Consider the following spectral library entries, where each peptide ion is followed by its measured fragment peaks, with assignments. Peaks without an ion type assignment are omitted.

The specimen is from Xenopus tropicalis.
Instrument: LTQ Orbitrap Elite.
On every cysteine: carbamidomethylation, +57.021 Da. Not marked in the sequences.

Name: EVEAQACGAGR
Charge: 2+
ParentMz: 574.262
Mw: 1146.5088
moz: [591.268,201.124,102.055,919.407,790.359,520.229,719.326,211.108,84.045,360.200,340.150,229.119,232.141,702.300,201.087,411.187,101.071,311.134,200.103,175.119,183.077,358.159,329.144,503.203,158.092]
intensity: [100,93,75,61,60,54,41,35,30,29,27,25,22,16,16,15,15,14,14,12,8,7,6,6,4]
ann: ["y6","a2","a1","y9","y8","y5","y7","b2-H2O","immonium E-H2O","y4","b3-H2O","b2","y2","y7-NH3","int(EA)","b4-H2O","immonium Q","int(EAQ-H2O)","int(AQ)","y1","int(EA-H2O)","b3","int(EAQ)","y5-NH3","y1-NH3"]
Reliability: confident, 99%

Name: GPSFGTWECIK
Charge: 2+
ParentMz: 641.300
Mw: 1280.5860
moz: [127.086,893.416,155.081,242.113,1127.514,420.227,224.102,1040.486,735.348,549.269,836.396,120.081,207.112,147.112,361.186,274.118,130.086,875.406,129.102,159.091,1109.507,476.160,371.170,157.097,260.196,185.092,167.081,474.199,316.128,246.126,531.257,1022.469,133.043,235.107,214.118,290.080,288.134,612.794,389.181,205.097,345.156,589.239,428.192,417.176]
intensity: [100,83,64,50,41,38,33,32,29,25,24,19,19,18,17,13,11,10,10,10,9,9,8,8,7,7,7,6,6,6,5,5,4,3,3,3,3,2,2,2,2,2,2,2]
ann: ["a2","y7","b2","b3","y9","y3","b3-H2O","y8","y5","y4","y6","immonium F","int(SF-CO)","y1","a4","int(CI)","y1-NH3","y7-H2O","y1-H2O","immonium W","y9-H2O","int(WEC)","b4-H2O","int(PS-CO)","y2","int(PS)","int(PS-H2O)","int(GTWE)","int(WE)","int(CI-CO)","y4-H2O","y8-H2O","immonium C(cam)","int(SF)","a3","int(EC)","int(TW)","y10 2+","b4","int(FG)","int(GTW)","int(WECI)","b5-H2O","int(TWE)"]
Reliability: confident, 99%

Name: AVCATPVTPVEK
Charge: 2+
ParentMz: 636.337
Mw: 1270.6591
moz: [769.442,472.274,133.043,143.117,333.121,331.142,870.490,232.074,573.323,171.112,129.102,941.519,147.112,204.079,1101.545,315.111,871.481,298.175,326.169,276.155,258.145,623.333,197.129,923.514,672.386,426.742,385.221,503.225,169.133,181.097,102.055,852.470,303.144,427.217,494.298,260.105,130.086,199.107]
intensity: [100,69,55,49,40,30,28,27,25,21,19,17,14,14,12,12,11,11,11,10,8,7,7,4,4,4,4,3,3,3,3,3,3,3,2,2,2,2]
ann: ["y7","y4","immonium C(cam)","a2","int(CAT)","b3","y8","int(CA)","y5","b2","y1-H2O","y9","y1","int(CA-CO)","y10","int(CAT-H2O)","y8 13C","int(TPV)","int(PVE)","y2","y2-H2O","int(PVTPVE)","int(PV)","y9-H2O","y6","y8-H2O 2+","y7 2+","b5","int(PV-CO)","int(TP-H2O)","immonium E","y8-H2O","a3","int(TPVE)","int(PVTPV)","int(VC)","y1-NH3","int(TP)"]
Reliability: confident, 99%

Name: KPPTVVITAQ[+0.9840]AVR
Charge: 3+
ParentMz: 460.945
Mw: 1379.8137
moz: [646.352,622.392,145.097,545.305,523.322,474.266,175.119,345.224,494.296,759.437,173.092,395.227,185.164,735.471,274.187,456.255,257.160,197.128,818.508,201.123,298.176,604.378,213.159,158.092,171.113,187.144,302.134,215.138,397.244,201.086,155.082]
intensity: [100,95,89,74,66,62,61,44,40,32,28,26,18,18,17,16,12,12,11,10,9,6,6,6,6,6,5,5,5,5,5]
ann: ["y6","b6","int(TA-CO)","y5","b5","y4","y1","y3","int(PPTVV)","y7","int(TA)","int(PPTV)","int(VI-CO)","b7","y2","y4-H2O","y2-NH3","int(IT-H2O)","b8-H2O","int(TV)","int(PTV)","b6-H2O","int(VI)","y1-NH3","int(AV)","int(IT-CO)","int(TAQ[+0.9840])","int(IT)","int(PTVV)","int(AQ[+0.9840])","int(TA-H2O)"]
Reliability: confident, 99%